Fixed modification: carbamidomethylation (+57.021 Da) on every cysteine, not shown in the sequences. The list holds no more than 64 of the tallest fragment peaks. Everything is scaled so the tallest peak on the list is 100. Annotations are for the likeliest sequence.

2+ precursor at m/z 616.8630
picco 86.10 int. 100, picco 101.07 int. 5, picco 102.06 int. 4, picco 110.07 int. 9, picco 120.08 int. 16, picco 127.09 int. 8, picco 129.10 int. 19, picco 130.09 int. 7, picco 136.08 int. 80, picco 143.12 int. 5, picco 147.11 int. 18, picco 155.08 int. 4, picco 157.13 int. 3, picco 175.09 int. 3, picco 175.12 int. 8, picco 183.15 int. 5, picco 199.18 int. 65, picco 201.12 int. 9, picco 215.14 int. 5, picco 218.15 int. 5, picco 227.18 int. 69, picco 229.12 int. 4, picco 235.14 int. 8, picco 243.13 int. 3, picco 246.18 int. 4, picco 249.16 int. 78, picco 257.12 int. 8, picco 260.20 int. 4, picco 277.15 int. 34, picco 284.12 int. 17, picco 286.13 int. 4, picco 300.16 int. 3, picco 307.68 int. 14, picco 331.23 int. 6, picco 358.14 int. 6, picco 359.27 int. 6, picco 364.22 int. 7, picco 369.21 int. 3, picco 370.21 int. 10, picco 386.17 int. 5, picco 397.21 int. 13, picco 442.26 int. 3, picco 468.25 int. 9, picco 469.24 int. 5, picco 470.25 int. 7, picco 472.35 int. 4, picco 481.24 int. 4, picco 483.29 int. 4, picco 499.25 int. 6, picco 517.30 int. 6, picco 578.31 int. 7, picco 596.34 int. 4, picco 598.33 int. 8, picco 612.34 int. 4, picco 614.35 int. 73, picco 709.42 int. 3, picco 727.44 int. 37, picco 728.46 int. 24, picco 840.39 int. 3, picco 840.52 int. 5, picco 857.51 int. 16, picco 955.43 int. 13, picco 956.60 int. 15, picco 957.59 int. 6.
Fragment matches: 86.10 imm L/I, 101.07 imm Q, 102.06 imm E, 129.10 y1-18, 130.09 y1-17, 136.08 imm Y, 147.11 y1, 246.18 y2, 249.16 a2, 257.12 internal GAQ, 277.15 b2, 359.27 y3, 370.21 internal GAQI, 386.17 internal EGAQ, 472.35 y4, 857.51 y8
ID: LYVEGAQIIVK (prob. 0.90)
Mods: none
Molecular formula: C58H97N13O16
Precursor mass error: -5.0 ppm
Explained intensity: 42%
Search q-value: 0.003
Precursor neutral mass: 1231.711 Da
Stretches of unproven order: L1-Y2, E4-Q7

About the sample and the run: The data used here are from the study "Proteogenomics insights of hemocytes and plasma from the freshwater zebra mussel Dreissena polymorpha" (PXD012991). The analysed material came from Dreissena polymorpha. Digestion: trypsin. Data were collected on Q Exactive.